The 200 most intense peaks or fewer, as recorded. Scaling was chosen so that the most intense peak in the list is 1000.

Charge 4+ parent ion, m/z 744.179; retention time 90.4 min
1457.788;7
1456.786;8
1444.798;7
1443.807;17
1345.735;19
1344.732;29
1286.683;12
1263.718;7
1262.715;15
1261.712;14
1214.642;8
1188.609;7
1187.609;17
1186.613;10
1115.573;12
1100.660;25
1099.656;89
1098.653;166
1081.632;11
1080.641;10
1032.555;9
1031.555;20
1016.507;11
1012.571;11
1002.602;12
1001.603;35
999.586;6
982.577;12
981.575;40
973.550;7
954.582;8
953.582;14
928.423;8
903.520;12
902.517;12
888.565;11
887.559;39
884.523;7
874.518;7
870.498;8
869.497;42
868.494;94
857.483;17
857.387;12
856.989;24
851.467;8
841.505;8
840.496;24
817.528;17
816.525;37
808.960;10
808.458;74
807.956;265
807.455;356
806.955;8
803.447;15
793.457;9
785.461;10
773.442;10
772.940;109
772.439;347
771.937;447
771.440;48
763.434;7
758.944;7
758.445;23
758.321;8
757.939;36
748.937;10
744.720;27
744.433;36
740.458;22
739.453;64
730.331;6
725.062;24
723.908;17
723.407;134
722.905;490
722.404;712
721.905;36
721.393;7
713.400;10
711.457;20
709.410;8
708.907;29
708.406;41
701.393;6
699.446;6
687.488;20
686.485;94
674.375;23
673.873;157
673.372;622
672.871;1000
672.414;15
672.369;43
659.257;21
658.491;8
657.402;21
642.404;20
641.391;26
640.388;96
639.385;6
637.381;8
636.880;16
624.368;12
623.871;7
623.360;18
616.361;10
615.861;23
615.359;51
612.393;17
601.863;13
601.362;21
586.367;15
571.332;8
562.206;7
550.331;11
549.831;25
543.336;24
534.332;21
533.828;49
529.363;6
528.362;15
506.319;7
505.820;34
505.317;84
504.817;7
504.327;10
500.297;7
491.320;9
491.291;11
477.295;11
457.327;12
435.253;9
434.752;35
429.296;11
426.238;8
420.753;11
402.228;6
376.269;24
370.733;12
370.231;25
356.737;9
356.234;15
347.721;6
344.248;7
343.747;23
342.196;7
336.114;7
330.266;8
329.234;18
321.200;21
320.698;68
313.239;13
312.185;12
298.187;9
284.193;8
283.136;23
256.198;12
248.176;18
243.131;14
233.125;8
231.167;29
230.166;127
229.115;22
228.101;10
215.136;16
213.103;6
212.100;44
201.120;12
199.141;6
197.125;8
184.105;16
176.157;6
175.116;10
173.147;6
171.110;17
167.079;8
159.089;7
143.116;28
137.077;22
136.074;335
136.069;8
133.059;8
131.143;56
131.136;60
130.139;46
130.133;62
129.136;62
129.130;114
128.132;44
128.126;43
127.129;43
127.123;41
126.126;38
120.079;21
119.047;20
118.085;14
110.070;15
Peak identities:
ion	m/z
b8^2	672.871
b9^2	722.404
b8^2 M+1	673.372
b9^2 M+1	722.905
b10^2	771.937
b11^2	807.455
b10^2 M+1	772.439
Y immonium	136.074
b11^2 M+1	807.956
y8	1098.653
b8^2 M+2	673.873
b9^2 M+2	723.407
tag ion	230.166
reporter	129.130
b10^2 M+2	772.940
int(PNAK(tmt))	640.388
int(PNAK(tmt)VE)	868.494
b2	686.485
y8 M+1	1099.656
b5^2	505.317
b11^2 M+2	808.458
int(PNAK(tmt)V)	739.453
reporter	129.136
reporter	130.133
reporter	131.136
reporter	131.143
b7^2	615.359
b6^2	533.828
reporter	130.139
int(PN)	212.100
reporter	128.132
reporter	127.129
reporter	128.126
int(PNAK(tmt)VE) M+1	869.497
reporter	127.123
y6	887.559
reporter	126.126
y5	816.525
y7	1001.603
b5^2 M+1	505.820
y2	231.167
b8	1344.732
int(VA-CO)	143.116
int(PNAK(tmt)) M+1	641.391
y8^2	549.831
y8 M+2	1100.660
b12^2	856.989
int(NAK(tmt))	543.336
int(PNA)	283.136
b2^2	343.747
b8^2 M+3	674.375
b7^2 M+1	615.861
int(VE)	229.115
Y immonium M+1	137.077
int(PNAK(tmt)V) M+1	740.458
int(PPEGYD)	659.257
b6^2 M+1	534.332
int(AK(tmt)VE)	657.402
b2 M+1	687.488
int(NAK(tmt)V)	642.404
b8 M+1	1345.735
b1	329.234
b9^2 M+3	723.908
int(VA)	171.110
b12^2 M+1	857.483
y5 M+1	817.528
b9	1443.807
int(PN-CO)	184.105
int(EL-CO)	215.136
int(K(tmt)VE)	586.367
int(AK(tmt)V)	528.362
y9 M+1	1262.715
y9	1261.712
y1	118.085
int(EL)	243.131
int(VE-CO)	201.120
y7 M+1	1002.602
int(K(tmt)V)	457.327
y8^2 M+1	550.331
y8-NH3	1081.632
int(AK(tmt))	429.296
y6 M+1	888.565
b9-H2O^2	713.400
y8-H2O	1080.641
b7^2 M+2	616.361
b11^2 M+3	808.960
b10^2 M+3	773.442
a2	658.491
int(PNAK(tmt)VE) M+2	870.498
int(GYD)	336.114
b9 M+1	1444.798
y9 M+2	1263.718
int(PEGYD)	562.206
b2^2 M+1	344.248
y3-H2O	342.196
b5^2 M+2	506.319
int(AK(tmt)V) M+1	529.363
int(K(tmt)VEL)	699.446
int(VV)	199.141
int(PN) M+1	213.103
Proposed sequence: (tmt)-VK(tmt)PPEGYDVVAVYPNAK(tmt)VELV (confidence 99%)
Calculated monoisotopic mass: 2972.7195 Da; Source protein: PDZ and LIM domain protein 4 (Pdlim4, P70271); Position in protein: 310-330; Taxon: Mus musculus; Precursor neutral mass: 2972.687 Da; Order not fixed by the main ion series: P3-E5, K17-E19

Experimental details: Sample organism: Mus musculus. Sample details: run type: fraction series; material: striatum; mixed conditions: vehicle + L-dopa and sitagliptin + L-dopa; fraction: fraction 11. Enzymatic digestion was performed using trypsin. MS/MS on Orbitrap Exploris 240, fragmentation by HCD.